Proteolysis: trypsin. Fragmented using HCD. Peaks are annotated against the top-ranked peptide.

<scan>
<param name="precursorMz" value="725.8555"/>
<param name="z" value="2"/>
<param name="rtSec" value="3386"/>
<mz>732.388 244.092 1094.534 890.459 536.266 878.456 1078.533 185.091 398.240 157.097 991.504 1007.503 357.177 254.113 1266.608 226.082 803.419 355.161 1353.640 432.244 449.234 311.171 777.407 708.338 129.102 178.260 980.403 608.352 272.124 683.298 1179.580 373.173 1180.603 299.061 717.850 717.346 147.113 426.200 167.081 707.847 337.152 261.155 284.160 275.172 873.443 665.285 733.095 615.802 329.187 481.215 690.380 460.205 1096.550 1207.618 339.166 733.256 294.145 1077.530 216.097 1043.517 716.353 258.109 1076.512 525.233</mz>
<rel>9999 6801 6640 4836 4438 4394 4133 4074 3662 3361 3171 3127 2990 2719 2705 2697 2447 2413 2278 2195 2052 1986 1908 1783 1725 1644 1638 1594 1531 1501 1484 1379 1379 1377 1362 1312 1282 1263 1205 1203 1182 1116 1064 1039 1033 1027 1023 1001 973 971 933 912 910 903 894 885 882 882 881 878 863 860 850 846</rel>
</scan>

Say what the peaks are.
129.102 y1-H2O; 147.113 y1; 216.097 a2; 226.082 b2-H2O; 244.092 b2; 275.172 y2; 339.166 b3-H2O; 357.177 b3; 426.200 b4-H2O; 690.380 y6; 717.346 prec-NH3 2+; 717.850 prec-NH3 2+ isotope; 777.407 y7; 878.456 y8; 1007.503 y9; 1094.534 y10; 1207.618 y11

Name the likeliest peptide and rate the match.
ENISETSTNSLQK (confidence 99%)

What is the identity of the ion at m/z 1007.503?
For m/z 1007.503, the assignment is y9: the last 9 residues (ETSTNSLQK), charge 1+.